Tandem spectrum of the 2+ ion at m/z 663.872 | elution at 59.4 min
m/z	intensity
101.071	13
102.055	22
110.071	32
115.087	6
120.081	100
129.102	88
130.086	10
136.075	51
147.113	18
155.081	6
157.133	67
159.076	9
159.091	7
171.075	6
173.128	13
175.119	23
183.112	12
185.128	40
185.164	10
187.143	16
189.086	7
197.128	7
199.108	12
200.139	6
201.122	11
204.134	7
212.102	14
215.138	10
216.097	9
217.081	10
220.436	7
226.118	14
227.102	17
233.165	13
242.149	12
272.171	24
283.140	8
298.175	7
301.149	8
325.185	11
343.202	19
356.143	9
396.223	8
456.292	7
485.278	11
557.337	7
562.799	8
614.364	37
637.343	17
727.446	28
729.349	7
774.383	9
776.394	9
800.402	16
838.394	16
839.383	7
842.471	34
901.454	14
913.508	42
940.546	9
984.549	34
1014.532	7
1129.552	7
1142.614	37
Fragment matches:
  175.119 y1 +R
  272.171 y2 +P
  456.292 y4 +LA
  557.337 y5 +T
  614.364 y6 +G
  727.446 y7 +L
  842.471 y8 +D
  913.508 y9 +A
  1142.614 y12 +GTA
  185.128 b2 +AL
  242.149 b3 +G
  325.185 b4-H2O
  396.223 b5-H2O
  157.133 a2
  301.149 int. GTAA
Best candidate: ALGTAADLGTLAPR
Reliability: 99%
Modifications: none; Calculated mass: 1325.7303 Da; Share of listed intensity explained: 33%; Protein match: Leukocyte receptor cluster member 9 (LENG9, Q96B70); Protein's organism: Homo sapiens; Precursor neutral mass: 1325.729 Da; Order not shown by the fragments: A1-L2, T4-A5, L11-A12
Probably mixed in: KPGM[Oxidation]FFNPEESELDLTYGNRYK (4+), giving y1 147.113, y5 637.343, y6 800.402, b7 838.394, y7 901.454, y8 1014.532

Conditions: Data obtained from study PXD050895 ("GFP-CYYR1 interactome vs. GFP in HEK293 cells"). This sample is of Homo sapiens origin. Sample details: strain: HEK293; material: cell lysate; extract: GFP-Trap affinity pull-down. Protease: trypsin. Instrument and fragmentation method: Q Exactive HF-X, HCD.